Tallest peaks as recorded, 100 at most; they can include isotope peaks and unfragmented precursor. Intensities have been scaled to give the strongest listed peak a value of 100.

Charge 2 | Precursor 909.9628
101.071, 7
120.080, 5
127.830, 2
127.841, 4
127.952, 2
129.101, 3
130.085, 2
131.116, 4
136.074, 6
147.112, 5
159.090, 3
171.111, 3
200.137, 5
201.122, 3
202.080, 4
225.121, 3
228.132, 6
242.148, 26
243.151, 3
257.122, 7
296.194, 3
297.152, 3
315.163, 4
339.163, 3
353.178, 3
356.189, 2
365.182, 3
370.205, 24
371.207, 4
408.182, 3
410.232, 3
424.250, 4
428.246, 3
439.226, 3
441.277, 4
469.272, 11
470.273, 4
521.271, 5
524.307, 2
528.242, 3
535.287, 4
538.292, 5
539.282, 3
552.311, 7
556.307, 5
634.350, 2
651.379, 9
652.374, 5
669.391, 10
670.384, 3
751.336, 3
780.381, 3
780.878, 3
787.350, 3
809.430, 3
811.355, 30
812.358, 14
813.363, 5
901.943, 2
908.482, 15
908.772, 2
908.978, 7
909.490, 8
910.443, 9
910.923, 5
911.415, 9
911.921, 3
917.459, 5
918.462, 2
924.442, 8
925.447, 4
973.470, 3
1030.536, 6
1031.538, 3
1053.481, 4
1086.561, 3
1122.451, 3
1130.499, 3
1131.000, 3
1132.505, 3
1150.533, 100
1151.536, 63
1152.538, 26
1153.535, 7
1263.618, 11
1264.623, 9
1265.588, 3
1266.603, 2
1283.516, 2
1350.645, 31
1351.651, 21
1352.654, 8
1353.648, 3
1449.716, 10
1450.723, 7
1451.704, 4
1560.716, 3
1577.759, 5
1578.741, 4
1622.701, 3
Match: LQQVSLPELPGEYSMK - 99%
Modified residues: none
Monoisotopic mass: 1817.9233 Da
Precursor mass error: -6.8 ppm
Matched intensity: 73%
Source protein: Alpha-2-macroglobulin (A2M, P01023)
Observed mass: 1817.911 Da
Assignments:
m/z 1150.533: y(10)+
m/z 1151.536: y(10)+ 13C
m/z 1350.645: y(12)+
m/z 811.355: y(7)+
m/z 1152.538: y(10)+ 13C2
m/z 242.148: b(2)+
m/z 370.205: b(3)+
m/z 1351.651: y(12)+ 13C
m/z 812.358: y(7)+ 13C
m/z 1263.618: y(11)+
m/z 469.272: b(4)+
m/z 1449.716: y(13)+
m/z 669.391: b(6)+
m/z 651.379: b(6)-H2O+
m/z 1264.623: y(11)+ 13C
m/z 924.442: y(8)+
m/z 1352.654: y(12)+ 13C2
m/z 101.071: Q immonium
m/z 1450.723: y(13)+ 13C
m/z 257.122: QQ internal
m/z 1153.535: y(10)+ 13C3
m/z 228.132: QV internal
m/z 136.074: Y immonium
m/z 200.137: QV-CO internal
m/z 147.112: y(1)+
m/z 813.363: y(7)+ 13C2
m/z 556.307: b(5)+
m/z 538.292: b(5)-H2O+
m/z 1577.759: y(14)+
m/z 1053.481: y(9)+
m/z 925.447: y(8)+ 13C
m/z 441.277: a(4)+
m/z 371.207: b(3)+ 13C
m/z 315.163: QVS internal
m/z 470.273: b(4)+ 13C
m/z 528.242: y(4)+
m/z 129.101: y(1)-H2O+
m/z 780.381: y(14)-H2O++
m/z 201.122: SL internal
m/z 297.152: QVS-H2O internal
m/z 1353.648: y(12)+ 13C3
m/z 780.878: y(14)-H2O++ 13C
m/z 225.121: b(2)-NH3+
m/z 539.282: b(5)-NH3+
m/z 428.246: QVSL internal
m/z 353.178: b(3)-NH3+
m/z 365.182: y(3)+
m/z 243.151: b(2)+ 13C
m/z 356.189: QQV internal
m/z 130.085: y(1)-NH3+

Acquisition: This sample is of Homo sapiens origin. The sample: material: tracheal aspirate; clinical group: intubated premature infant with lung injury. The digest was prepared with trypsin. MS/MS on Q Exactive, fragmentation by HCD.